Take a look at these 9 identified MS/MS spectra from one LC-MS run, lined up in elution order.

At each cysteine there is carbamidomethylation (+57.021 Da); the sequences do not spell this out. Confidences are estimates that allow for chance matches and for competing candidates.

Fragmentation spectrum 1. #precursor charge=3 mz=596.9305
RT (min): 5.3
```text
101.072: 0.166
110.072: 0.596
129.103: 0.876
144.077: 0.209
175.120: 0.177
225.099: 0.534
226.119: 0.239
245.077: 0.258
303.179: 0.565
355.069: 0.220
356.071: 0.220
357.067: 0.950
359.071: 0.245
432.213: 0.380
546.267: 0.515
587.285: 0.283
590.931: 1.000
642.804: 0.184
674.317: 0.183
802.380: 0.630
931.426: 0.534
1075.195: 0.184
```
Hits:
1. QDDEQNKEQQNEQR 0.99
Precursor error: +1.5 ppm
Precursor neutral mass: 1787.770 Da
Residues the ladder does not order: Q1-Q5, N6-K7, N11-E12
Peak assignments:
101.072	a1
175.120	y1
245.077	internal DE
303.179	y2
546.267	y4
587.285	y9²⁺
590.931	precursor-H2O³⁺
642.804	y10-NH3²⁺
674.317	y5
802.380	y6
931.426	y7

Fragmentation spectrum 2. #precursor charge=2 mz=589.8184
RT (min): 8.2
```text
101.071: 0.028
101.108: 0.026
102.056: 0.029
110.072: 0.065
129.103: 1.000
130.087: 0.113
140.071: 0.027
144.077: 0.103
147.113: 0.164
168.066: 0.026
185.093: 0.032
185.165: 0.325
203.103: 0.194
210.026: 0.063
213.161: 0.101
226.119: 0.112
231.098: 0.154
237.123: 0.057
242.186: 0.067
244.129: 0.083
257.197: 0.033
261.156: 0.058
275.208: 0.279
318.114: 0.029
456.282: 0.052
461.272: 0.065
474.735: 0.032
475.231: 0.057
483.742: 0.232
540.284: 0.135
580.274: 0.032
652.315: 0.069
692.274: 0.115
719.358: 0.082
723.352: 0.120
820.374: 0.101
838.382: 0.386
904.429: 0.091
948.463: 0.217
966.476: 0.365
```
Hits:
1. VLKDAMMDKK 0.99
Precursor error: +2.0 ppm
Precursor neutral mass: 1177.622 Da
Residues the ladder does not order: M6-D8
Peak assignments:
101.108	Imm-K
129.103	y1-H2O
130.087	y1-NH3
147.113	y1
185.165	a2
213.161	b2
242.186	internal LK
244.129	internal KD
257.197	y2-H2O
275.208	y2
318.114	internal DAM
456.282	b4
474.735	y8-H2O²⁺
475.231	y8-NH3²⁺
483.742	y8²⁺
540.284	y9²⁺
652.315	y5
723.352	y6
820.374	y7-H2O
838.382	y7
904.429	b8
948.463	y8-H2O
966.476	y8

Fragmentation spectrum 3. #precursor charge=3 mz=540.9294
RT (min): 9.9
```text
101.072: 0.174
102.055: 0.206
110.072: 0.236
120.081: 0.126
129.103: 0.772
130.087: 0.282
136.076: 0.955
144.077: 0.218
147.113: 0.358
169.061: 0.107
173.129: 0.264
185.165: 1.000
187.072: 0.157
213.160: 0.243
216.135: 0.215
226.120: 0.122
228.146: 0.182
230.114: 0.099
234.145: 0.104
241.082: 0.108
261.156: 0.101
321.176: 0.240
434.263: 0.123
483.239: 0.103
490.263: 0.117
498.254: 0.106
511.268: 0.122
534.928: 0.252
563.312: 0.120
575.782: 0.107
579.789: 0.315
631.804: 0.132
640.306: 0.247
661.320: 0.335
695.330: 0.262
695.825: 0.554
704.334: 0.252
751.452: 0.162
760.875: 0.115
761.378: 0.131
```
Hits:
1. EGLYYRPHDTQNK 0.99
Precursor error: -1.8 ppm
Precursor neutral mass: 1619.766 Da
Residues the ladder does not order: E1-G2, R6-D9, T10-Q11
Peak assignments:
101.072	Imm-Q
102.055	a1
110.072	Imm-H
129.103	y1-H2O
130.087	y1-NH3
136.076	Imm-Y
147.113	y1
169.061	b2-H2O
187.072	b2
261.156	y2
483.239	internal YYR
490.263	y4
498.254	y8²⁺
534.928	precursor-H2O³⁺
579.789	y9²⁺
661.320	y10²⁺

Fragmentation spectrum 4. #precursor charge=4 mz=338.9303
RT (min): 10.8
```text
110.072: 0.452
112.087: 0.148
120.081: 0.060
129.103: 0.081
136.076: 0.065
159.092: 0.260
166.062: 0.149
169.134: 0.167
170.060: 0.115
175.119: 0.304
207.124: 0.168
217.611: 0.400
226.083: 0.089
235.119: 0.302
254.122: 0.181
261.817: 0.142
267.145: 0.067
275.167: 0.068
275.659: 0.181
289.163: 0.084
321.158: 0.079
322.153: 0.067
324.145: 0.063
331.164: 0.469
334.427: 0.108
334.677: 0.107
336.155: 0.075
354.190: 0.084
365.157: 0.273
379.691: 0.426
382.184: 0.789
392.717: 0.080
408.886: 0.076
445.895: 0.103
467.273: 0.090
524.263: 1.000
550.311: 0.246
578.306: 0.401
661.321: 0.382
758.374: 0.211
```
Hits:
1. QNRPVPHWYR 0.99
Precursor error: +1.7 ppm
Precursor neutral mass: 1351.692 Da
Residues the ladder does not order: N2-V5, W8-Y9
Peak assignments:
110.072	Imm-H
112.087	Imm-R-NH3
136.076	Imm-Y
159.092	Imm-W
175.119	y1
207.124	internal PH-CO
226.083	b2-NH3
235.119	internal PH
254.122	y3-NH3²⁺
289.163	b5-H2O²⁺
321.158	y2-NH3
324.145	internal HW
331.164	y4²⁺
334.427	precursor-H2O⁴⁺
334.677	precursor-NH3⁴⁺
379.691	y5²⁺
382.184	b3-NH3
408.886	y9³⁺
467.273	internal NRPV
524.263	y3
578.306	b5-NH3
661.321	y4
758.374	y5

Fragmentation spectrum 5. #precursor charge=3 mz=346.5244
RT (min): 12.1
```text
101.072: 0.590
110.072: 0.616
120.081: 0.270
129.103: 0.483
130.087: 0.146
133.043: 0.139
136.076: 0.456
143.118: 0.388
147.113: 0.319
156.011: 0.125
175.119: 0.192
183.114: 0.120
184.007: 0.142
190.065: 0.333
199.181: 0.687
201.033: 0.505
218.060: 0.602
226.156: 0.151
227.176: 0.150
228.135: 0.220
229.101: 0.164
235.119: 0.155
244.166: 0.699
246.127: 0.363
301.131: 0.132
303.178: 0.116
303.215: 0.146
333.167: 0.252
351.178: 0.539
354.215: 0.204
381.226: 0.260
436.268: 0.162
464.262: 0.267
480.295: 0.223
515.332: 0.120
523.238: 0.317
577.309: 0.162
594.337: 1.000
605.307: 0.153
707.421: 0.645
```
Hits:
1. GCILNVHPK 0.99
Precursor error: +2.5 ppm
Precursor neutral mass: 1036.551 Da
Residues the ladder does not order: G1-C2
Peak assignments:
110.072	Imm-H
129.103	y1-H2O
130.087	y1-NH3
133.043	Imm-C(cam)
147.113	y1
190.065	a2
199.181	internal IL-CO
218.060	b2
226.156	y2-H2O
227.176	internal IL
228.135	internal LN
235.119	internal HP
244.166	y2
351.178	internal NVH
354.215	y6²⁺
381.226	y3
464.262	internal LNVH
480.295	y4
577.309	y5-NH3
594.337	y5
707.421	y6

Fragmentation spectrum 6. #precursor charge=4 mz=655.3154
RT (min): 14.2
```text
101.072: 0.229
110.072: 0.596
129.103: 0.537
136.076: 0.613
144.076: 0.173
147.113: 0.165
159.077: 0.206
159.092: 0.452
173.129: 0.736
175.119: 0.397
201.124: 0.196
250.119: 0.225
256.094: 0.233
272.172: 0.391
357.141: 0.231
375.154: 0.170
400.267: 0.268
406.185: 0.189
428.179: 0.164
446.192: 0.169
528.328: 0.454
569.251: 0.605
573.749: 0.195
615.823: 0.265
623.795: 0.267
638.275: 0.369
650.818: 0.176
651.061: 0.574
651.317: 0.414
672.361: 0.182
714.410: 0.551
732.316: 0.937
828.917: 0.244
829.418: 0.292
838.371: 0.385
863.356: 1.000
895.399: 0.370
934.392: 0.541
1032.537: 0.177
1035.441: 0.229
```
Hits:
1. EEGRPYYHNEITGETQWQKPR 0.99
Precursor error: +0.6 ppm
Precursor neutral mass: 2617.232 Da
Residues the ladder does not order: E1-Y7, H8-N9, T12-E14, T15-Q16
Peak assignments:
101.072	Imm-Q
110.072	Imm-H
136.076	Imm-Y
159.077	internal TG
159.092	Imm-W
175.119	y1
272.172	y2
400.267	y3
528.328	y4
573.749	b9²⁺
615.823	y10²⁺
638.275	b10²⁺
650.818	precursor-H2O⁴⁺
651.061	precursor-NH3⁴⁺
651.317	precursor-NH3⁴⁺ 13C
672.361	y11²⁺
714.410	y5
838.371	b14²⁺
895.399	b7

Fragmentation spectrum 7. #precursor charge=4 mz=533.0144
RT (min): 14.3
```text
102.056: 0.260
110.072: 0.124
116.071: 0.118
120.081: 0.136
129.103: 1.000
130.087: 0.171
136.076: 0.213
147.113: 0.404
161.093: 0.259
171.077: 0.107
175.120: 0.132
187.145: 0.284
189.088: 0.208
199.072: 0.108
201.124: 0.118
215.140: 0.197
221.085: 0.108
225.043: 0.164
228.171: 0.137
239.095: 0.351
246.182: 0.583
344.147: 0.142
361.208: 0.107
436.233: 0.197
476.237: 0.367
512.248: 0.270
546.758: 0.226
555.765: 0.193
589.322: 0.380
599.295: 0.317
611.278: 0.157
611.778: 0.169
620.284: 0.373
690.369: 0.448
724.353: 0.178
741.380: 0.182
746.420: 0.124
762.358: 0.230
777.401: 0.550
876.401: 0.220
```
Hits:
1. VKESHNVNDSELSTIDDVK 0.99
Precursor error: +0.0 ppm
Precursor neutral mass: 2128.028 Da
Residues the ladder does not order: V1-K2, E3-D9
Peak assignments:
102.056	Imm-E
110.072	Imm-H
129.103	y1-H2O
130.087	y1-NH3
147.113	y1
161.093	internal ST-CO
171.077	internal ST-H2O
187.145	internal TI-CO
189.088	internal ST
201.124	internal LS
215.140	internal TI
228.171	b2
246.182	y2
344.147	internal IDD
361.208	y3
476.237	y4
512.248	b9²⁺
546.758	b10-H2O²⁺
555.765	b10²⁺
589.322	y5
611.278	b11-H2O²⁺
611.778	b11-NH3²⁺
620.284	b11²⁺
690.369	y6
762.358	b14-NH3²⁺
777.401	y7

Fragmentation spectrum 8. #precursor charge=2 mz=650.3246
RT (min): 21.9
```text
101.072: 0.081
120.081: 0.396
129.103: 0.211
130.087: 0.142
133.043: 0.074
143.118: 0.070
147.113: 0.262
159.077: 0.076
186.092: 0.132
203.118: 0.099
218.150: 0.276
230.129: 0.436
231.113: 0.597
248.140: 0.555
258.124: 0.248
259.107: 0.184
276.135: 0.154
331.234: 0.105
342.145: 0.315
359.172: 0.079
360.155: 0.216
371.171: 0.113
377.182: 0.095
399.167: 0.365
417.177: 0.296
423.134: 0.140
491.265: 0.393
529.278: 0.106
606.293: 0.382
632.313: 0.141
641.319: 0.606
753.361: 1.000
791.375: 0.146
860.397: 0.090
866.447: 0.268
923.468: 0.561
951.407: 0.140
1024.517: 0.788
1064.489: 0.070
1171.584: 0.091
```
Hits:
1. QFTGLFDCLAK 0.99
Precursor error: +1.3 ppm
Precursor neutral mass: 1298.635 Da
Residues the ladder does not order: none
Peak assignments:
101.072	a1
120.081	Imm-F
129.103	y1-H2O
130.087	y1-NH3
133.043	Imm-C(cam)
147.113	y1
159.077	internal TG
218.150	y2
248.140	a2
258.124	b2-H2O
259.107	b2-NH3
276.135	b2
331.234	y3
359.172	b3-H2O
360.155	b3-NH3
377.182	b3
417.177	b4-NH3
423.134	internal FDC
491.265	y4
529.278	b5-H2O
606.293	y5
641.319	precursor-H2O²⁺
753.361	y6
791.375	b7-H2O
866.447	y7
923.468	y8
951.407	b8-H2O
1024.517	y9
1064.489	b9-H2O
1171.584	y10

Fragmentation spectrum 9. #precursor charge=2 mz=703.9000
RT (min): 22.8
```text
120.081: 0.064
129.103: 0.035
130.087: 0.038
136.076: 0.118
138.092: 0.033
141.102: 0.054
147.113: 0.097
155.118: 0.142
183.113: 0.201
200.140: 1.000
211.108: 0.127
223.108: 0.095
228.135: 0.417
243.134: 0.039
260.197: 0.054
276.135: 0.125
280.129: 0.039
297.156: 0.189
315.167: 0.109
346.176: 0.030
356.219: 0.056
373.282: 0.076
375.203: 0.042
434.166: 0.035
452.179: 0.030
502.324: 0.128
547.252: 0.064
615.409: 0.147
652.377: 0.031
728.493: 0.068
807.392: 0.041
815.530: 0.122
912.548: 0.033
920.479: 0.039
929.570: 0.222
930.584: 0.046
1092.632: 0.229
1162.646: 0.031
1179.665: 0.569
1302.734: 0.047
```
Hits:
1. NLSYNSIIELIK 0.99
Precursor error: +2.7 ppm
Precursor neutral mass: 1405.785 Da
Residues the ladder does not order: N1-L2
Peak assignments:
129.103	y1-H2O
130.087	y1-NH3
136.076	Imm-Y
147.113	y1
200.140	a2
211.108	b2-NH3
228.135	b2
243.134	internal IE
260.197	y2
297.156	b3-H2O
315.167	b3
356.219	internal IIE
373.282	y3
452.179	internal SYNS
502.324	y4
615.409	y5
728.493	y6
815.530	y7
912.548	y8-NH3
929.570	y8
1092.632	y9
1162.646	y10-NH3
1179.665	y10

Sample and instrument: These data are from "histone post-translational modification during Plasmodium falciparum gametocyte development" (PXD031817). Derived from Plasmodium falciparum 3D7. Recorded for this sample: strain: 3D7; material: gametocytes; extract: acid-extracted histones, in-gel digest. The sample was digested using trypsin. The mass spectrometer was Q Exactive Plus.